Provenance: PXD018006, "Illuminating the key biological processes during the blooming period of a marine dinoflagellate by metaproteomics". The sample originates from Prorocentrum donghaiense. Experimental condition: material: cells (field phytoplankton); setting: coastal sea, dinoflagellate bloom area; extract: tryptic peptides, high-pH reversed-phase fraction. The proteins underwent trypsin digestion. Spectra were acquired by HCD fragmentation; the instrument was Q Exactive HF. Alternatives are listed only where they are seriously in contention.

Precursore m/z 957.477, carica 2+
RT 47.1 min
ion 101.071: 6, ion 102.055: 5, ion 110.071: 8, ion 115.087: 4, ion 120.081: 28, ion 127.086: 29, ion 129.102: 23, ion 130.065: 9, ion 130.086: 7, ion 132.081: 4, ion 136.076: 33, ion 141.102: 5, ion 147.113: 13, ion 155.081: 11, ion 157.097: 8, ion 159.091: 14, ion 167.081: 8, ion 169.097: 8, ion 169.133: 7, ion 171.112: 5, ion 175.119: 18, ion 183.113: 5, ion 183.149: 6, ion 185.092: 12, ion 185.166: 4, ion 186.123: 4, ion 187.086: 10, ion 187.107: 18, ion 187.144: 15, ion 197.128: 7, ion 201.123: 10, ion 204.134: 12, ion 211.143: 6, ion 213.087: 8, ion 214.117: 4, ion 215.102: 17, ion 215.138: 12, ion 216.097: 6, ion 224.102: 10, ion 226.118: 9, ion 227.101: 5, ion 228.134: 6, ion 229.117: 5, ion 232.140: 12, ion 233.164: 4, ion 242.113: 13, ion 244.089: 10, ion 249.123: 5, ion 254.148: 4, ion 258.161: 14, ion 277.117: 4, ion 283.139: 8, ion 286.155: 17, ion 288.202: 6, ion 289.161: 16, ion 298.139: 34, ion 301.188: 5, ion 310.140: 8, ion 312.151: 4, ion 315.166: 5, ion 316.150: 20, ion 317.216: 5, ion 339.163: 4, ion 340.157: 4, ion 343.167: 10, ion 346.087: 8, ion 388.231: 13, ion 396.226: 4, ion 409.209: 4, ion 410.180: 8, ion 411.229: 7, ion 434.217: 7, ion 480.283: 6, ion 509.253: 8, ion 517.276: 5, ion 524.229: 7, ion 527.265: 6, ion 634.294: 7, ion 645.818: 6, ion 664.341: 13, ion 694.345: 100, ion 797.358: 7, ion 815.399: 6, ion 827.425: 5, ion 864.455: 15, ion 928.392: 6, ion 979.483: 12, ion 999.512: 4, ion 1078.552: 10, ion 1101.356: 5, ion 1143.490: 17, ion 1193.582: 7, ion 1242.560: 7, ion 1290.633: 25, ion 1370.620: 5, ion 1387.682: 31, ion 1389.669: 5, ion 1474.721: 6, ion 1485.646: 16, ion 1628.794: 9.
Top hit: VWGPSPPDVDTVFEVGGR
Confidence: 99%
Close rivals: n/a
PTMs: none | Molecular formula: C87H128N22O27 | Bonds covered: 14 of 17 | From protein: Apple domain-containing protein (PCOR1329_LOCUS83017, A0ABN9YAN4)
Matched peaks:
175.119 y1
232.140 y2
289.161 y3
388.231 y4
517.276 y5
664.341 y6
864.455 y8
979.483 y9
1078.552 y10
1193.582 y11
1290.633 y12
645.818 y12^2
1387.682 y13
694.345 y13^2
1474.721 y14
1628.794 y16
286.155 b2
527.265 b5
509.253 b5-H2O
258.161 a2
214.117 int VGG
224.102 int GPS-H2O
242.113 int GPS
298.139 int VDT-H2O
310.140 int PPD
316.150 int VDT
339.163 int GPSP
409.209 int PPDV
102.055 immonium E
120.081 immonium F
159.091 immonium W